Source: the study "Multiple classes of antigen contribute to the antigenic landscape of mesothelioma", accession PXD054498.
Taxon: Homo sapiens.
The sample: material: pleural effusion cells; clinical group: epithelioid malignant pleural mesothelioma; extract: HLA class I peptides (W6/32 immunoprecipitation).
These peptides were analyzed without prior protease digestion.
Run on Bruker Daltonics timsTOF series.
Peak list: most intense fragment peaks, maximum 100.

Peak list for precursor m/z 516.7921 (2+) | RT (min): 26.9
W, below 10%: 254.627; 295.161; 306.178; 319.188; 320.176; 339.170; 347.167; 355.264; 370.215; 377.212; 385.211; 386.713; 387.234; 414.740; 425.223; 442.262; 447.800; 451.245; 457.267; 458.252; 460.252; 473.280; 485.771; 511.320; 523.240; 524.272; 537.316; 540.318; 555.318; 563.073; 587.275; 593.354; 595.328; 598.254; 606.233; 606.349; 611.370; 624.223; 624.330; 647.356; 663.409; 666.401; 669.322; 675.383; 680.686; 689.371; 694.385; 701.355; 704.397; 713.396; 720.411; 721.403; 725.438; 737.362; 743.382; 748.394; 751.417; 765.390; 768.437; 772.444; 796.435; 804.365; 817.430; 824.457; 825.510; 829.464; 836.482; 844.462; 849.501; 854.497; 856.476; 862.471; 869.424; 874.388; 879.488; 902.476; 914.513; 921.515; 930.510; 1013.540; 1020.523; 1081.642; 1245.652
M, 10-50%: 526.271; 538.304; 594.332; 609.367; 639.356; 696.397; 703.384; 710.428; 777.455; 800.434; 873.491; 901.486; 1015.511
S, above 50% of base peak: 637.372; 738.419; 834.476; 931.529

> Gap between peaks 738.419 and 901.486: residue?
The difference is 163.067, which corresponds to tyrosine (Y), residue mass 163.063.

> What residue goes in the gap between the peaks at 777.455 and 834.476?
A difference of 57.021 is observed; it matches glycine (G), residue mass 57.021.

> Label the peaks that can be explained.
295.16 = y(2), 663.41 = y(5), 777.46 = y(6), 834.48 = y(7), 931.53 = y(8), 526.27 = b(5), 639.36 = b(6), 320.18 = b(6) 2+, 738.42 = b(7), 901.49 = b(8), 451.25 = b(8) 2+, 817.43 = y(7)-NH3, 914.51 = y(8)-NH3, 254.63 = b(5)-H2O 2+, 720.41 = b(7)-H2O, 721.40 = b(7)-NH3, 710.43 = a(7), 873.49 = a(8), 425.22 = int(PGNR), 538.30 = int(PGNRI), 637.37 = int(PGNRIV), 902.48 = b(8) isotope

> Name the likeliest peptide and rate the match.
* TPGNRIVYL [confident]

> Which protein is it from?
Large ribosomal subunit protein eL34 (RPL34, P49207), residues 25 to 33.

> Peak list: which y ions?
y2, y5, y6, y7 and y8.